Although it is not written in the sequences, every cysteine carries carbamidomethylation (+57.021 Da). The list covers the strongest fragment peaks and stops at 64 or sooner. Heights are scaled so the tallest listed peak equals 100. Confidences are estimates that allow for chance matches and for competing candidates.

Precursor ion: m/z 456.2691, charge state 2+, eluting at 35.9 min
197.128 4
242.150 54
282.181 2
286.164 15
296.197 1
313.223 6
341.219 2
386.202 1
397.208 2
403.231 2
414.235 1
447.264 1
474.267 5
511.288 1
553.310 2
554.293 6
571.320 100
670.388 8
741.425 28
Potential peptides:
#1 GIAVPALDR, probability 99%
Monoisotopic mass: 910.5236 Da
Error: +0.0 ppm
Matched intensity: 99%
Backbone bonds with an ion: 5 of 8
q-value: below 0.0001
Source protein: V-type proton ATPase catalytic subunit A (CTHT_0027860, G0S792)
Protein positions: 320-328
Taxon: Chaetomium thermophilum
Observed mass: 910.524 Da
Ions assigned:
197.128 4 VP internal
242.150 54 b3
282.181 2 PAL internal
286.164 15 y5²⁺
296.197 1 ?
313.223 6 a4
341.219 2 b4
386.202 1 y3-NH3
397.208 2 PALD internal
403.231 2 y3
414.235 1 ?
447.264 1 p-H2O²⁺
474.267 5 y4
511.288 1 ?
553.310 2 y5-H2O
554.293 6 y5-NH3
571.320 100 y5
670.388 8 y6
741.425 28 y7

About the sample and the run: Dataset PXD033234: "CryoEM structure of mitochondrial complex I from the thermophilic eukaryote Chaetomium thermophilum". Biological source: Thermochaetoides thermophila. Conditions of this sample: material: purified mitochondrial complex I. Enzyme: trypsin. MS/MS on Orbitrap Fusion Lumos, fragmentation by HCD.